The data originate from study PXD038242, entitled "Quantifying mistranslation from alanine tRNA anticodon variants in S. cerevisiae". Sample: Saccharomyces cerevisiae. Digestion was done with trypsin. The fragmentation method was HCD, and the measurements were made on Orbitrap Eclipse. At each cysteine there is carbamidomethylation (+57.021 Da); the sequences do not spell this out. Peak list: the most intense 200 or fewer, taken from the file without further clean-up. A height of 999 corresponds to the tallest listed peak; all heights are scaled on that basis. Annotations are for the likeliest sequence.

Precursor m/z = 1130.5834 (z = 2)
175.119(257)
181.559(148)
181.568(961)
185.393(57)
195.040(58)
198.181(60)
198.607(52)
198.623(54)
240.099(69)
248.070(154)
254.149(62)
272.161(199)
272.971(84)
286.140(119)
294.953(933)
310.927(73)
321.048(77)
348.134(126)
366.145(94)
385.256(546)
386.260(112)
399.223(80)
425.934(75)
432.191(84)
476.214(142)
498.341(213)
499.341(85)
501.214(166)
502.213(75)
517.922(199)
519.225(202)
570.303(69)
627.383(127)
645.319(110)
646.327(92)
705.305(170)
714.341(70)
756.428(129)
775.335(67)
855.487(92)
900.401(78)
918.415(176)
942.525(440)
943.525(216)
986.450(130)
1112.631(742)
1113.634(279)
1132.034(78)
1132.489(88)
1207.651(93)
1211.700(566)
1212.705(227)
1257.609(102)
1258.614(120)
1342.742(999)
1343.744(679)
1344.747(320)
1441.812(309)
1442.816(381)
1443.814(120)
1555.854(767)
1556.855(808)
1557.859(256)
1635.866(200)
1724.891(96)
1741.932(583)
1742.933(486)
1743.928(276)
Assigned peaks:
175.12,y1
248.07,b2
254.15,int TK[+42.0106]-H2O
272.16,int TK[+42.0106]
385.26,y3
386.26,y3 iso1
432.19,int CTK[+42.0106]
498.34,y4
499.34,y4 iso1
501.21,b4-H2O
502.21,b4-H2O iso1
519.23,b4
570.30,int K[+42.0106]WNV
627.38,y5
705.31,b5
756.43,y6
855.49,y7
900.40,b7-H2O
918.42,b7
942.53,y8
943.53,y8 iso1
1112.63,y9
1113.63,y9 iso1
1211.70,y10
1212.71,y10 iso1
1342.74,y11
1343.74,y11 iso1
1344.75,y11 iso2
1441.81,y12
1442.82,y12 iso1
1443.81,y12 iso2
1555.85,y13
1556.86,y13 iso1
1557.86,y13 iso2
1741.93,y14
1742.93,y14 iso1
1743.93,y14 iso2
Top hit: SCTK[+42.0106]WNVMVK[+42.0106]SVEELPLR
Reliability: 90%
Mods: acetylation on K4 and acetylation on K10 | Error: +5.8 ppm | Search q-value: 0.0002 | Protein match: Acetolactate synthase catalytic subunit, mitochondrial (ILV2, P07342) | Protein positions: 212-229 | Organism: Saccharomyces cerevisiae | Neutral mass: 2259.152 Da | Stretches of unproven order: S1-C2, T3-K4, P16-L17